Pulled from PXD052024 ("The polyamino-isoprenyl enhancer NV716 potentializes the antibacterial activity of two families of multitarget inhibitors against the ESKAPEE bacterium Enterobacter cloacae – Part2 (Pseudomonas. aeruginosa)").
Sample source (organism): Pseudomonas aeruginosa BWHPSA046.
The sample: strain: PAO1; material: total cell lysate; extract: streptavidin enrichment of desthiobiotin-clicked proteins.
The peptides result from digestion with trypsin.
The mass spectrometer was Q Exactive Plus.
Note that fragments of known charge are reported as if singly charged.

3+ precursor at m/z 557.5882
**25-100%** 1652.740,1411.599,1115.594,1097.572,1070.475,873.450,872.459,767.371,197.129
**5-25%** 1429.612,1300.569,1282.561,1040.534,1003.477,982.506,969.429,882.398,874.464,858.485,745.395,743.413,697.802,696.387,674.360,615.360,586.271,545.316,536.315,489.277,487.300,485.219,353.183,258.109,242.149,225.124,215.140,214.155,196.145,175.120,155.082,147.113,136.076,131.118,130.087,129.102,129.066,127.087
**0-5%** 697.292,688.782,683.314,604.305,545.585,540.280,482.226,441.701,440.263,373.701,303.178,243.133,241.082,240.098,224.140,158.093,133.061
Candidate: QIEETTSDYDRE[Carbamidomethyl]K
Estimated confidence: moderate, 70%
Neutral mass: 1669.743 Da
Fragment matches: 147.113 (y1), 489.277 (y3), 604.305 (y4), 767.371 (y5), 882.398 (y6), 441.701 (y6²⁺), 969.429 (y7), 485.219 (y7²⁺), 1070.475 (y8), 586.271 (y9²⁺), 1300.569 (y10), 1429.612 (y11), 242.149 (b2), 129.102 (y1-H2O), 130.087 (y1-NH3), 1282.561 (y10-H2O), 1411.599 (y11-H2O), 224.140 (b2-H2O), 225.124 (b2-NH3), 353.183 (b3-H2O), 482.226 (b4-H2O), 214.155 (a2), 136.076 (Imm-Y)